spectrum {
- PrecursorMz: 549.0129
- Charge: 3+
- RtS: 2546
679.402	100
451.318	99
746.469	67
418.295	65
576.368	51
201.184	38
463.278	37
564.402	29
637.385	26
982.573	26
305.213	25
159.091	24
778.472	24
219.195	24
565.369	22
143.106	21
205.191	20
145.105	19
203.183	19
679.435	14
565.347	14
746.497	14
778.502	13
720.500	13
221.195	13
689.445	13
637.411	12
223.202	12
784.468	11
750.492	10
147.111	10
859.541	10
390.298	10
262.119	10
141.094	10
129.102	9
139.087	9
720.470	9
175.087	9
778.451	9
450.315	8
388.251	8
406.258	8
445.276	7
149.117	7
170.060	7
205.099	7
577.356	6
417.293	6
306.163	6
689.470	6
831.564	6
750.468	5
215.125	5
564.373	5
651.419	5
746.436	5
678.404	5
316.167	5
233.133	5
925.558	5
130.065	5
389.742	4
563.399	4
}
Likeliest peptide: (itraq8)-IFNVFGVIK(itraq8) (prob. 99%)
Monoisotopic mass: 1644.0224 Da
Intensity explained: 38%
Backbone bonds with an ion: 8 of 8
Residues the ladder does not order: none
Ions assigned: y1 451.318, y2 564.402, y4 720.500, b1 418.295, b2 565.369, b3 679.402, b4 778.472, b5 925.558, b6 982.573, a1 390.298, a3 651.419, tag ion 305.213

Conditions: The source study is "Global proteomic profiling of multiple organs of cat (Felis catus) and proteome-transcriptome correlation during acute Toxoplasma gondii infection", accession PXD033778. The sample was prepared from Felis catus. Sample details: time: 7 days post-infection. Cleavage enzyme: trypsin. MS used: TripleTOF 5600.